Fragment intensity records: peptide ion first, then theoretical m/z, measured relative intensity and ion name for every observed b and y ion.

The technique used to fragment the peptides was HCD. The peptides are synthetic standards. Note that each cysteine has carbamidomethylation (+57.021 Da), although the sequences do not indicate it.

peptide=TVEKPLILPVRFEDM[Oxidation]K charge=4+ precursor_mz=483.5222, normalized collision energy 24
147.1128 1 <y1>
201.1234 16 <b2>
294.1482 13 <y2>
334.7025 1 <b6++>
346.5077 10 <y8+++>
384.2024 5 <y9+++>
391.2445 4 <b7++>
447.7866 4 <b8++>
458.2609 1 <b4>
470.7315 1 <y7++>
491.9427 7 <y12+++>
519.2579 100 <y8++>
534.6410 4 <y13+++>
575.7999 28 <y9++>
577.6552 41 <y14+++>
610.6780 16 <y15+++>
632.3419 8 <y10++>
668.3978 10 <b6>
688.8840 2 <y11++>
737.4103 44 <y12++>
781.4818 26 <b7>
894.5659 2 <b8>
1037.5084 1 <y8>

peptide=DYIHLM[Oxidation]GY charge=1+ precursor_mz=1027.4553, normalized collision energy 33
239.1026 2 <y2>
279.0975 15 <b2>
386.1380 7 <y3>
392.1816 5 <b3>
499.2221 4 <y4>
529.2405 100 <b4>
636.2810 26 <y5>
642.3246 46 <b5>
749.3651 4 <y6>
789.3600 10 <b6>
846.3815 2 <b7>
912.4284 1 <y7>

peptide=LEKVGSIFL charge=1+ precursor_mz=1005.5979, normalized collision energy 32
243.1339 27 <b2>
279.1703 14 <y2>
371.2289 27 <b3>
470.2973 100 <b4>
527.3188 24 <b5>
614.3508 44 <b6>
727.4349 56 <b7>
763.4713 34 <y7>
874.5033 31 <b8>

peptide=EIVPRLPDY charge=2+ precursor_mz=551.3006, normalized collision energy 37
182.0812 9 <y1>
243.1339 22 <b2>
297.1081 2 <y2>
380.7030 4 <y6++>
394.1609 9 <y3>
507.2449 3 <y4>
595.3562 2 <b5>
663.3461 5 <y5>
760.3988 100 <y6>
859.4672 29 <y7>
920.5200 2 <b8>

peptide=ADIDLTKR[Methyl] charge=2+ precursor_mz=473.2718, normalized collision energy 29
187.0713 15 <b2>
189.1346 16 <y1>
266.1843 7 <y4++>
300.1554 5 <b3>
317.2296 6 <y2>
323.6978 18 <y5++>
380.2398 71 <y6++>
415.1823 13 <b4>
418.2773 33 <y3>
437.7533 32 <y7++>
531.3613 43 <y4>
646.3882 100 <y5>
759.4723 24 <y6>
874.4993 7 <y7>

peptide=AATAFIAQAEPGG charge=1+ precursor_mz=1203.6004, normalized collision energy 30
133.0608 6 <y2>
230.1135 49 <y3>
244.1292 15 <b3>
315.1663 40 <b4>
359.1561 4 <y4>
462.2347 100 <b5>
575.3188 65 <b6>
646.3559 36 <b7>
774.4145 26 <b8>
845.4516 34 <b9>
974.4942 7 <b10>

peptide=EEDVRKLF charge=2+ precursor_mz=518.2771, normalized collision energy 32
166.0863 100 <y1>
259.0925 8 <b2>
279.1703 12 <y2>
331.7210 29 <y5++>
389.2345 14 <y6++>
435.7376 50 <b7++>
453.7558 14 <y7++>
563.3664 18 <y4>
662.4348 24 <y5>
757.3839 30 <b6>
777.4617 50 <y6>
870.4680 16 <b7>
906.5043 8 <y7>

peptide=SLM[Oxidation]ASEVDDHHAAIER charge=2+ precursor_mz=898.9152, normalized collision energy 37
175.1190 38 <y1>
201.1234 36 <b2>
304.1616 17 <y2>
348.1588 26 <b3>
417.2456 15 <y3>
419.1959 6 <b4>
474.7359 8 <y8++>
488.2827 32 <y4>
506.2279 3 <b5>
559.3198 53 <y5>
581.7836 8 <y10++>
646.3049 5 <y11++>
655.2775 3 <b12++>
689.8209 8 <y12++>
696.3787 53 <y6>
725.3395 4 <y13++>
833.4377 100 <y7>
948.4646 41 <y8>
1063.4916 40 <y9>
1162.5599 31 <y10>
1291.6025 22 <y11>
1378.6345 38 <y12>
1449.6718 25 <y13>

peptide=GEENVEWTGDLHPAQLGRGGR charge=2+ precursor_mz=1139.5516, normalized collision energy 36
175.1190 22 <y1>
187.0713 20 <b2>
289.1619 16 <y3>
316.1139 8 <b3>
430.1569 11 <b4>
502.2845 9 <y5>
524.7916 12 <y10++>
529.2253 18 <b5>
581.3336 100 <y11++>
658.2679 9 <b6>
810.9213 30 <y15++>
911.5170 49 <y9>
981.9983 17 <y18++>
1046.5195 13 <y19++>
1161.6599 31 <y11>